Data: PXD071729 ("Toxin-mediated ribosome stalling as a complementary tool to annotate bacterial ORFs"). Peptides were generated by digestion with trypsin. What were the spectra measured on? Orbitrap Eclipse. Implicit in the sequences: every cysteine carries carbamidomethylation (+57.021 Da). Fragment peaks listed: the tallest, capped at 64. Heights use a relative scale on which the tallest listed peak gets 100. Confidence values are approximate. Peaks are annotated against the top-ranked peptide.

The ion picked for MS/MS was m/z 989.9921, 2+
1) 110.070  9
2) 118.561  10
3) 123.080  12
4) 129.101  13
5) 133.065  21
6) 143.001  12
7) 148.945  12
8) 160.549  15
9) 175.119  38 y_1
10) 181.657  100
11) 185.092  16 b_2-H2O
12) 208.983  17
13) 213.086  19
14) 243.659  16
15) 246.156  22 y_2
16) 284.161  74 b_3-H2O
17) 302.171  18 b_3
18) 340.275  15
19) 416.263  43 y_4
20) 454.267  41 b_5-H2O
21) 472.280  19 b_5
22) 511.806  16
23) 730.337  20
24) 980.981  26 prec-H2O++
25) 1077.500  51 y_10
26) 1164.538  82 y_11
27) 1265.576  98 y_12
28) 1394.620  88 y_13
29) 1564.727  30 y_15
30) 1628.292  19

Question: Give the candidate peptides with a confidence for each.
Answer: TTVLGIETSCDETGVGIAR
ID confidence: 0.99

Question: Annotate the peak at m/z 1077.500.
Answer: The ion observed at m/z 1077.500 is y_10. It represents the last 10 residues (CDETGVGIAR), charge 1+.

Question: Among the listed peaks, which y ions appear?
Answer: y1, y2, y4, y10, y11, y12, y13 and y15.

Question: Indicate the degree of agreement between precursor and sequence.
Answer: The error is +1.0 ppm, given a calculated m/z of 989.9911.

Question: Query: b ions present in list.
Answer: b3 and b5.